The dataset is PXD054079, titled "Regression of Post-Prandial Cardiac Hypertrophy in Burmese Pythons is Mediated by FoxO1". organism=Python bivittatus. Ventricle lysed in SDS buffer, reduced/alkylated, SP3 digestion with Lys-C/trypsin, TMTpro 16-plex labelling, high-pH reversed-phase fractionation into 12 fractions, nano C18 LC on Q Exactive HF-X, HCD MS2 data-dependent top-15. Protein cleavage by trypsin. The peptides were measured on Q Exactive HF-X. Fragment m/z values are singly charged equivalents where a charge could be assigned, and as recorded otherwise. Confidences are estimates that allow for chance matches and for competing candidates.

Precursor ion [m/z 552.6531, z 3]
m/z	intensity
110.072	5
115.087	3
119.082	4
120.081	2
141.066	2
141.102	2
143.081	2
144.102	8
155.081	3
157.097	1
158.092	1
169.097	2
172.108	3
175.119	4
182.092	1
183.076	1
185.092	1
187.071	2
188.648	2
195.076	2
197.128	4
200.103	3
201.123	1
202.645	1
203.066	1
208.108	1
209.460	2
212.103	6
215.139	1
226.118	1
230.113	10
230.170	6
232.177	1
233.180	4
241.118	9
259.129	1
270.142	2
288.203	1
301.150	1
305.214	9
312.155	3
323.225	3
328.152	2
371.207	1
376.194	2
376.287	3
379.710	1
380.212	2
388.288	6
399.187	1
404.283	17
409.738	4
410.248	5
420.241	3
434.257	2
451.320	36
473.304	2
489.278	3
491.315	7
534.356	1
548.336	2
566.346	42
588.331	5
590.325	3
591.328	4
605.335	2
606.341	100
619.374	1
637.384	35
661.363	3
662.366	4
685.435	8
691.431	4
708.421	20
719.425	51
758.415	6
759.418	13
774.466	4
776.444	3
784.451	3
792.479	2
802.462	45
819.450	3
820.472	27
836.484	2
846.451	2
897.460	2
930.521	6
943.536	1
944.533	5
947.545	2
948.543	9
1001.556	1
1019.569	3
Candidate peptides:
1. (tmtpro)-VSDLTQAAN(deam)K(tmtpro) (0.99)
Modified residues: a TMTpro tag on the N-terminus, deamidation on N9 and a TMTpro tag on K10 | Matched intensity: 71% | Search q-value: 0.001 | Protein match: Desmin (DES, A0A9F2KTA2) | Position in protein: 289-298
Assignments:
- y1 +K(tmtpro), 451.320
- y2 +N(deam), 566.346
- y3 +A, 637.384
- y4 +A, 708.421
- y5 +Q, 836.484
- b1 +(tmtpro)-V, 404.283
- b2 +S, 491.315
- b3 +D, 606.341
- b4 +L, 719.425
- b5 +T, 820.472
- b7 +QA, 1019.569
- y2-18, 548.336
- y3-18, 619.374
- y5-17, 819.450
- b2-18, 473.304
- b3-18, 588.331
- b5-18, 802.462
- b6-18, 930.521
- b7-18, 1001.556
- a1, 376.287
- a4, 691.431
- a5, 792.479
- int. AA-28, 115.087
- int. AA, 143.081
- int. QA-28, 172.108
- int. AN(deam), 187.071
- int. LT-18, 197.128
- int. QA, 200.103
- int. SD, 203.066
- int. TQ-18, 212.103
- int. LT, 215.139
- int. TQ, 230.113
- int. TQA, 301.150
- whole tag, 305.214